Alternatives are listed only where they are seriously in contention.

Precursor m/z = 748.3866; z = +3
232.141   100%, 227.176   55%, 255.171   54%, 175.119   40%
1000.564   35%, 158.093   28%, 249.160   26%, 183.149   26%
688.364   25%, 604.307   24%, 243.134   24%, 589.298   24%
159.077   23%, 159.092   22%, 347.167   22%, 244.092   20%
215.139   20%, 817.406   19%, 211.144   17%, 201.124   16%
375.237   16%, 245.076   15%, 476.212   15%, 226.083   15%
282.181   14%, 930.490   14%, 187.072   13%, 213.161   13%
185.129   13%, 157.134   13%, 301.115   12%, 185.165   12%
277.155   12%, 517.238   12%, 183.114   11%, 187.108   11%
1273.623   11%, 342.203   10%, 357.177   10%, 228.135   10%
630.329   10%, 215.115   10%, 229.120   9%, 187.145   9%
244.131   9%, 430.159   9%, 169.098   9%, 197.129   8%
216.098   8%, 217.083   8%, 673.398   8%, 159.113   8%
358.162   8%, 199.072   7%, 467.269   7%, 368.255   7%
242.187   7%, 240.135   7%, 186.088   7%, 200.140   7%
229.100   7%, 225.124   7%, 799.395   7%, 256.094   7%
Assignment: N(deam)ANELSVLKDEVLEVLEDGR
Match confidence: 0.60
Alternatives: NAN(deam)ELSVLKDEVLEVLEDGR, probability 0.40
Localization is not certain.
From protein: Epidermal growth factor receptor kinase substrate 8-like protein 2 (EPS8L2, Q9H6S3)
Residues: 507-526
Peak annotations under the best match:
y1: 175.119
y2: 232.141
y3: 347.167
y4: 476.212
y5: 589.298
y6: 688.364
y7: 817.406
y8: 930.490
y11: 1273.623
b2: 187.072
b3: 301.115
b4: 430.159
y1-NH3: 158.093
y2-NH3: 215.115
y7-H2O: 799.395
a2: 159.077
int. EVL: 342.203
int. NEL: 357.177
int. LED: 358.162

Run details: Organism(s): Homo sapiens. Sample conditions: material: urinary exosomes. Digestion: trypsin. Precursor fragmentation: HCD.